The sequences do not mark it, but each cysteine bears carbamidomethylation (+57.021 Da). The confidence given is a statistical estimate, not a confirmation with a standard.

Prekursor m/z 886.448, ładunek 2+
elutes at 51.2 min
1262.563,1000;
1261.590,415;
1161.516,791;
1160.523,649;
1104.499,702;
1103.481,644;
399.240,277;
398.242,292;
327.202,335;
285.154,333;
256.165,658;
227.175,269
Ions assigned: 256.165 (b3); 327.202 (b4); 398.242 (b5); 1160.523 (y10); 1261.590 (y11)
Likeliest peptide: AAIAALTGPQDEAEKMR, probability 90%
Monoisotopic mass: 1770.8934 Da
Share of listed intensity explained: 37%
Bond coverage: 5 of 16
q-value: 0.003
Residues whose order the peaks leave open: A1-I3, G8-R17

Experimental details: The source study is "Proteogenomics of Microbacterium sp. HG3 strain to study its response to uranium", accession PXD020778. Sample source (organism): Microbacterium sp. Recorded for this sample: strain: HG3. The peptides come from proteins digested with trypsin. Acquired on Q Exactive HF.